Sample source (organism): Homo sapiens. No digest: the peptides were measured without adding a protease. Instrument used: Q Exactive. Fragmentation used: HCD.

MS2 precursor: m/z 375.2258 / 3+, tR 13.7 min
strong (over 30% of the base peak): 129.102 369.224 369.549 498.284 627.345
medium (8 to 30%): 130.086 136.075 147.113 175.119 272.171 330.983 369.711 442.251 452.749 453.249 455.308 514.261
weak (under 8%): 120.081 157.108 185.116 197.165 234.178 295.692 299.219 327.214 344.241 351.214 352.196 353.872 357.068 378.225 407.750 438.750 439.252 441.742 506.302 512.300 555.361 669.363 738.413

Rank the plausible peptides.
KIRIEDPPR
ID confidence: firm

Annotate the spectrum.
  369.224 y(3)
  369.549 precursor-NH3^3+
  498.284 y(8)^2+
  369.711 b(6)-NH3^2+
  175.119 y(1)
  514.261 internal-RIED
  272.171 y(2)
  441.742 y(7)^2+
  378.225 b(6)^2+
  351.214 y(3)-H2O
  185.116 y(3)^2+
  738.413 b(6)-NH3
  352.196 y(3)-NH3
  157.108 y(1)-H2O

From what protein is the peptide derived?
Actin-related protein 2 (ACTR2, P61160), residues 341 to 349.

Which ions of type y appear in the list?
y1, y2, y3, y7 and y8.

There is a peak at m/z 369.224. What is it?
The ion y(3) gives the peak at m/z 369.224; it corresponds to the last 3 residues (PPR), charge 1+.

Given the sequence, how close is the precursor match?
Calc. m/z 375.2243, error +4.1 ppm.